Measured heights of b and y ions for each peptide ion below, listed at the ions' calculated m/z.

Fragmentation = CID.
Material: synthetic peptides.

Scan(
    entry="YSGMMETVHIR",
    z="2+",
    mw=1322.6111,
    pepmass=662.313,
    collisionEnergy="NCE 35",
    peaks={
    251.103: (20, "b2"),
    288.203: (21, "y2"),
    308.124: (15, "b3"),
    313.193: (5, "y5^2+"),
    377.714: (17, "y6^2+"),
    425.262: (44, "y3"),
    439.165: (3, "b4"),
    443.234: (7, "y7^2+"),
    508.754: (10, "y8^2+"),
    524.330: (69, "y4"),
    537.265: (100, "y9^2+"),
    570.205: (23, "b5"),
    575.257: (17, "b10^2+"),
    580.781: (33, "y10^2+"),
    625.378: (97, "y5"),
    699.248: (18, "b6"),
    754.421: (75, "y6"),
    800.295: (15, "b7"),
    885.461: (96, "y7"),
    899.364: (21, "b8"),
    1016.502: (8, "y8"),
    1036.423: (26, "b9"),
    1073.523: (39, "y9"),
    1149.507: (14, "b10"),
    1160.555: (6, "y10")
}
)

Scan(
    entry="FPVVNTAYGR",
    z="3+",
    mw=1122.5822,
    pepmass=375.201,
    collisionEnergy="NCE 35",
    peaks={
    175.119: (7, "y1"),
    198.106: (5, "y3^2+"),
    232.140: (26, "y2"),
    245.128: (5, "b2"),
    284.148: (1, "y5^2+"),
    341.169: (1, "y6^2+"),
    344.197: (2, "b3"),
    390.704: (1, "y7^2+"),
    395.204: (100, "y3"),
    443.265: (3, "b4"),
    466.241: (4, "y4"),
    488.764: (1, "y9^2+"),
    557.308: (7, "b5"),
    567.289: (1, "y5"),
    658.356: (2, "b6"),
    681.331: (1, "y6"),
    729.393: (1, "b7"),
    780.400: (1, "y7")
}
)

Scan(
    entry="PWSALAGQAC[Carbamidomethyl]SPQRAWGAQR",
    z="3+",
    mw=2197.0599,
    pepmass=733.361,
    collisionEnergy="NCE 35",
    peaks={
    216.122: (1, "y4^2+"),
    284.139: (9, "b2"),
    303.178: (1, "y2"),
    309.161: (1, "y5^2+"),
    344.680: (1, "y6^2+"),
    371.171: (3, "b3"),
    374.215: (1, "y3"),
    422.730: (1, "y7^2+"),
    431.236: (1, "y4"),
    442.208: (4, "b4"),
    486.760: (1, "y8^2+"),
    535.286: (3, "y9^2+"),
    555.293: (7, "b5"),
    578.802: (5, "y10^2+"),
    617.315: (1, "y5"),
    626.330: (11, "b6"),
    658.817: (8, "y11^2+"),
    683.351: (3, "b7"),
    688.353: (2, "y6"),
    694.336: (7, "y12^2+"),
    755.865: (1, "b14^2+"),
    758.365: (5, "y13^2+"),
    786.876: (59, "y14^2+"),
    811.410: (2, "b8"),
    822.395: (60, "y15^2+"),
    844.454: (1, "y7"),
    878.937: (26, "y16^2+"),
    882.447: (2, "b9"),
    884.423: (2, "b16^2+"),
    912.934: (1, "b17^2+"),
    914.455: (17, "y17^2+"),
    957.971: (100, "y18^2+"),
    972.512: (1, "y8"),
    1012.481: (1, "b19^2+"),
    1042.477: (2, "b10"),
    1069.565: (1, "y9"),
    1129.510: (1, "b11"),
    1156.597: (1, "y10"),
    1226.562: (1, "b12"),
    1354.621: (1, "b13")
}
)

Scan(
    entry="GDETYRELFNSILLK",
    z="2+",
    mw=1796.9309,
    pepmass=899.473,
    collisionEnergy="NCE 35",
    peaks={
    260.197: (2, "y2"),
    373.281: (9, "y3"),
    403.146: (1, "b4"),
    426.180: (1, "b7^2+"),
    474.300: (1, "y8^2+"),
    486.365: (2, "y4"),
    538.821: (1, "y9^2+"),
    556.256: (3, "b9^2+"),
    566.209: (2, "b5"),
    573.397: (5, "y5"),
    613.278: (3, "b10^2+"),
    656.794: (11, "b11^2+"),
    687.440: (7, "y6"),
    698.403: (3, "y11^2+"),
    713.336: (7, "b12^2+"),
    722.310: (5, "b6"),
    748.927: (10, "y12^2+"),
    769.878: (5, "b13^2+"),
    813.448: (100, "y13^2+"),
    826.420: (4, "b14^2+"),
    834.508: (8, "y7"),
    851.353: (5, "b7"),
    870.962: (6, "y14^2+"),
    947.592: (4, "y8"),
    964.437: (13, "b8"),
    1076.635: (3, "y9"),
    1111.505: (9, "b9"),
    1225.548: (7, "b10"),
    1232.736: (2, "y10"),
    1312.580: (7, "b11"),
    1395.799: (1, "y11"),
    1425.664: (25, "b12"),
    1496.847: (1, "y12"),
    1538.749: (28, "b13"),
    1625.890: (1, "y13"),
    1651.833: (17, "b14")
}
)

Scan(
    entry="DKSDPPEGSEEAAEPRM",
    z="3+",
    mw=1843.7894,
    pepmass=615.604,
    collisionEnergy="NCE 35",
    peaks={
    202.110: (1, "y3^2+"),
    244.129: (2, "b2"),
    266.631: (1, "y4^2+"),
    272.124: (2, "b5^2+"),
    302.150: (2, "y5^2+"),
    306.159: (2, "y2"),
    320.650: (1, "b6^2+"),
    331.161: (3, "b3"),
    337.668: (3, "y6^2+"),
    385.172: (2, "b7^2+"),
    402.189: (4, "y7^2+"),
    403.212: (99, "y3"),
    413.682: (2, "b8^2+"),
    446.188: (40, "b4"),
    457.199: (9, "b9^2+"),
    466.711: (3, "y8^2+"),
    510.227: (6, "y9^2+"),
    521.720: (21, "b10^2+"),
    532.255: (100, "y4"),
    538.737: (7, "y10^2+"),
    543.241: (9, "b5"),
    586.241: (51, "b11^2+"),
    603.259: (88, "y11^2+"),
    603.292: (88, "y5"),
    621.760: (12, "b12^2+"),
    640.294: (2, "b6"),
    651.785: (9, "y12^2+"),
    657.278: (98, "b13^2+"),
    674.329: (39, "y6"),
    700.312: (70, "y13^2+"),
    721.799: (91, "b14^2+"),
    757.825: (1, "y14^2+"),
    769.336: (13, "b7"),
    770.326: (9, "b15^2+"),
    801.341: (6, "y15^2+"),
    803.372: (20, "y7"),
    826.358: (4, "b8"),
    848.376: (14, "b16^2+"),
    865.388: (21, "y16^2+"),
    913.390: (8, "b9"),
    932.414: (2, "y8"),
    1019.446: (1, "y9"),
    1042.432: (7, "b10"),
    1076.468: (1, "y10"),
    1171.475: (2, "b11"),
    1205.510: (1, "y11"),
    1242.512: (2, "b12"),
    1302.563: (1, "y12"),
    1313.549: (1, "b13"),
    1442.592: (1, "b14")
}
)

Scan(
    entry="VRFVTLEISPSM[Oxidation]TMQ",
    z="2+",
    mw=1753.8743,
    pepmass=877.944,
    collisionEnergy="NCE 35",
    peaks={
    256.177: (1, "b2"),
    278.117: (1, "y2"),
    379.165: (1, "y3"),
    403.245: (2, "b3"),
    423.248: (1, "b7^2+"),
    502.314: (8, "b4"),
    523.306: (1, "b9^2+"),
    526.200: (1, "y4"),
    571.832: (1, "b10^2+"),
    603.361: (6, "b5"),
    613.232: (2, "y5"),
    615.348: (2, "b11^2+"),
    688.866: (3, "b12^2+"),
    710.285: (79, "y6"),
    716.445: (27, "b6"),
    739.390: (15, "b13^2+"),
    797.317: (96, "y7"),
    804.910: (100, "b14^2+"),
    828.410: (7, "y14^2+"),
    845.488: (30, "b7"),
    910.401: (12, "y8"),
    958.572: (92, "b8"),
    1039.443: (15, "y9"),
    1045.604: (82, "b9"),
    1142.657: (2, "b10"),
    1152.527: (6, "y10"),
    1229.689: (5, "b11"),
    1253.575: (7, "y11"),
    1352.644: (1, "y12"),
    1376.724: (5, "b12"),
    1477.772: (4, "b13"),
    1499.712: (2, "y13"),
    1608.812: (6, "b14")
}
)

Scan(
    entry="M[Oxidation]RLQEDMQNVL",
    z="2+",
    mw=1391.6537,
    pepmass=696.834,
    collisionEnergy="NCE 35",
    peaks={
    231.170: (1, "y2"),
    304.144: (1, "b2"),
    345.213: (1, "y3"),
    395.182: (1, "b6^2+"),
    417.228: (1, "b3"),
    460.702: (1, "b7^2+"),
    473.272: (2, "y4"),
    524.731: (2, "b8^2+"),
    545.286: (2, "b4"),
    581.753: (23, "b9^2+"),
    604.312: (1, "y5"),
    623.316: (4, "y10^2+"),
    631.287: (100, "b10^2+"),
    674.329: (4, "b5"),
    719.339: (1, "y6"),
    789.356: (2, "b6"),
    848.382: (1, "y7"),
    920.396: (3, "b7"),
    976.440: (1, "y8"),
    1048.455: (4, "b8"),
    1089.525: (1, "y9"),
    1162.498: (2, "b9"),
    1245.626: (1, "y10"),
    1261.566: (1, "b10")
}
)

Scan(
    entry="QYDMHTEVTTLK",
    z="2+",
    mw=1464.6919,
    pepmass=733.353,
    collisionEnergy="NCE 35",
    peaks={
    260.197: (6, "y2"),
    292.129: (8, "b2"),
    361.245: (21, "y3"),
    388.655: (5, "b6^2+"),
    396.229: (1, "y7^2+"),
    407.156: (18, "b3"),
    453.177: (2, "b7^2+"),
    462.292: (50, "y4"),
    464.759: (21, "y8^2+"),
    530.279: (40, "y9^2+"),
    538.197: (53, "b4"),
    553.235: (7, "b9^2+"),
    561.361: (47, "y5"),
    587.792: (64, "y10^2+"),
    660.300: (11, "b11^2+"),
    669.324: (82, "y11^2+"),
    675.255: (35, "b5"),
    690.403: (56, "y6"),
    776.303: (12, "b6"),
    791.451: (100, "y7"),
    905.346: (10, "b7"),
    928.510: (74, "y8"),
    1004.414: (26, "b8"),
    1059.550: (38, "y9"),
    1105.462: (10, "b9"),
    1174.577: (54, "y10"),
    1206.510: (4, "b10"),
    1319.594: (15, "b11"),
    1337.641: (3, "y11")
}
)

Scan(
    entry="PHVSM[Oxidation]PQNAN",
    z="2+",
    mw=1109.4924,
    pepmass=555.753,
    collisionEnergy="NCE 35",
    peaks={
    204.098: (3, "y2"),
    235.119: (7, "b2"),
    318.141: (3, "y3"),
    333.157: (1, "b6^2+"),
    334.187: (4, "b3"),
    397.187: (1, "b7^2+"),
    421.219: (4, "b4"),
    446.199: (2, "y4"),
    454.208: (18, "b8^2+"),
    489.727: (100, "b9^2+"),
    543.252: (63, "y5"),
    568.255: (42, "b5"),
    665.308: (1, "b6"),
    690.288: (5, "y6"),
    777.320: (4, "y7"),
    793.366: (12, "b7"),
    876.388: (1, "y8"),
    907.409: (8, "b8"),
    978.446: (9, "b9"),
    1013.447: (1, "y9")
}
)

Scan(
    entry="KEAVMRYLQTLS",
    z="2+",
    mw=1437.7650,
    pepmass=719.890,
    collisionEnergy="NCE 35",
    peaks={
    219.134: (1, "y2"),
    258.145: (1, "b2"),
    320.182: (1, "y3"),
    329.182: (1, "b3"),
    358.200: (1, "b6^2+"),
    428.250: (1, "b4"),
    439.731: (1, "b7^2+"),
    448.240: (2, "y4"),
    496.273: (1, "b8^2+"),
    506.268: (1, "y8^2+"),
    555.802: (1, "y9^2+"),
    559.291: (1, "b5"),
    560.303: (13, "b9^2+"),
    561.324: (3, "y5"),
    591.321: (1, "y10^2+"),
    610.826: (24, "b10^2+"),
    655.842: (1, "y11^2+"),
    667.368: (100, "b11^2+"),
    715.392: (1, "b6"),
    724.388: (1, "y6"),
    878.455: (3, "b7"),
    880.489: (3, "y7"),
    991.539: (12, "b8"),
    1011.529: (6, "y8"),
    1110.598: (2, "y9"),
    1119.598: (8, "b9"),
    1181.635: (7, "y10"),
    1220.646: (1, "b10"),
    1310.677: (7, "y11"),
    1333.730: (1, "b11")
}
)

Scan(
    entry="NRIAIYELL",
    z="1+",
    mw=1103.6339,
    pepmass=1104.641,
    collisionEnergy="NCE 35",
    peaks={
    384.235: (3, "b3"),
    455.272: (6, "b4"),
    568.357: (8, "b5"),
    650.376: (1, "y5"),
    721.413: (1, "y6"),
    731.420: (16, "b6"),
    834.497: (2, "y7"),
    860.462: (100, "b7"),
    973.547: (59, "b8"),
    990.598: (8, "y8")
}
)

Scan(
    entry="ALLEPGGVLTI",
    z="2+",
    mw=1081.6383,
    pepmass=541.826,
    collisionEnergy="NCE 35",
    peaks={
    185.128: (2, "b2"),
    233.150: (3, "y2"),
    298.213: (5, "b3"),
    346.234: (4, "y3"),
    427.255: (57, "b4"),
    445.302: (1, "y4"),
    502.324: (2, "y5"),
    524.308: (100, "b5"),
    559.345: (1, "y6"),
    581.329: (1, "b6"),
    638.351: (1, "b7"),
    656.398: (85, "y7"),
    737.419: (8, "b8"),
    785.440: (3, "y8"),
    850.503: (8, "b9"),
    951.551: (5, "b10")
}
)